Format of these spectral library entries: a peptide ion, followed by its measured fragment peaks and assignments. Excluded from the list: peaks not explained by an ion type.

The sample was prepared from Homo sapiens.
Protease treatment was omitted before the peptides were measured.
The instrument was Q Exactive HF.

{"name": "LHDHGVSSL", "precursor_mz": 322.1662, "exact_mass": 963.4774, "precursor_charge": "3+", "mass_to_charge": [72.082, 86.097, 132.102, 219.136, 251.151, 253.093, 364.676, 366.175, 381.189, 409.185, 447.174, 560.259, 728.349], "ab": [0.25, 1.00, 0.15, 0.08, 0.05, 0.04, 0.02, 0.02, 0.02, 0.02, 0.04, 0.09, 0.03], "annotation": ["V immonium", "L/I immonium", "y1+", "y2+", "b2+", "internal-HD", "b7-H2O++", "b3+", "internal-HGVS", "internal-DHGV", "internal-HDHG", "b5+", "b7-H2O+"]}
Estimated confidence: 98%